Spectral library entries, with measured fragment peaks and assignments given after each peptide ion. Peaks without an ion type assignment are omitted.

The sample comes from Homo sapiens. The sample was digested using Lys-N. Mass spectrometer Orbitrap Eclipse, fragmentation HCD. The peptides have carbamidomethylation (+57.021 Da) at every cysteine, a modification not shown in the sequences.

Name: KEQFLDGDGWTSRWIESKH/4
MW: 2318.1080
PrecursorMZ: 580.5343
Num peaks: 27
120.08 220 immonium F
156.08 999 y1
159.09 368 immonium W
173.06 71 DG internal
216.13 53 SK internal
229.12 57 LD internal
240.13 49 b2-H2O
288.08 46 DGD internal
371.20 58 y3
386.20 120 b3
500.25 74 y4
515.26 66 b4-H2O
516.24 108 b4-NH3
521.77 136 y8^2
533.27 437 b4
572.30 533 y9^2
646.35 141 b5
665.34 104 y10^2
693.85 191 y11^2
751.36 51 y12^2
751.86 69 b13-H2O^2
761.37 90 b6
779.86 112 y13^2
828.39 66 y14-H2O^2
837.38 161 y14^2
933.44 57 b8
990.46 66 b9
Certainty: 99%

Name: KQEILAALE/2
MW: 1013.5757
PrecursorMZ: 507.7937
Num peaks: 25
130.05 238 y1-H2O
148.06 926 y1
157.13 109 LA-CO internal
185.13 108 LA internal
243.13 44 y2-H2O
256.17 54 LAA internal
257.16 41 b2
258.11 41 QE internal
261.14 433 y2
342.21 47 b6^2
371.19 61 QEI internal
386.20 44 b3
427.25 46 EILA internal
471.29 47 a4
498.29 66 y5-H2O
499.28 141 b4
584.38 44 a5
612.37 262 b5
655.41 68 a6
683.41 608 b6
726.45 152 a7
736.44 64 b7-H2O
737.42 96 b7-NH3
754.44 999 b7
867.53 107 b8
Certainty: 99%

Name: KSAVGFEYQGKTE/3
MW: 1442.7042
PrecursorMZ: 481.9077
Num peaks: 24
120.08 564 immonium F
130.05 66 y1-H2O
136.08 999 immonium Y
148.06 91 y1
177.10 87 GF-CO internal
186.12 163 GK internal
205.10 58 GF internal
249.11 79 y2
269.16 57 b3-H2O
287.17 78 b3
292.13 134 YQ internal
358.24 56 a4
386.24 69 b4
416.21 69 y4-H2O
425.25 56 b5-H2O
434.22 354 y4
443.26 195 b5
544.27 107 y5-H2O
545.26 309 y5-NH3
562.28 70 y5
572.32 63 b6-H2O
590.33 235 b6
719.37 279 b7
725.34 135 y6
Certainty: 99%

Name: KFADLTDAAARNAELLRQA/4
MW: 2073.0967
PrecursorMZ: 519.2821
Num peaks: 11
374.21 112 y3
462.23 319 b4
487.29 285 y4
571.32 519 y10^2
575.32 333 b5
600.38 284 y5
606.84 994 y11^2
642.36 723 y12^2
699.87 999 y13^2
750.40 130 y14^2
791.39 255 b7
Certainty: 99%

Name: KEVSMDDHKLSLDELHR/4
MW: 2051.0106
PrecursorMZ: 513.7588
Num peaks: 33
156.59 183 y2^2
173.13 153 LS-CO internal
175.12 611 y1
183.11 220 LS-H2O internal
201.12 607 LS internal
213.13 193 y3^2
240.13 360 b2-H2O
241.12 158 b2-NH3
266.16 181 HK internal
268.65 461 y4-H2O^2
312.18 828 y2
335.17 151 y5^2
416.57 451 y10^3
425.26 765 y3
509.50 256 precursor-NH3^4
509.75 187 precursor-NH3^4 isotope
536.29 225 y4-H2O
554.30 675 y4
555.81 189 y9^2
565.94 184 y14^3
592.30 165 b10^2
669.33 999 y5
681.86 193 y11^2
739.37 234 y12^2
782.42 326 y6
804.91 157 y13^2
805.37 248 b14-H2O^2
839.40 206 y14-H2O^2
848.40 499 y14^2
848.91 598 y14^2 isotope
869.45 462 y7
982.53 538 y8
1110.64 200 y9
Certainty: 99%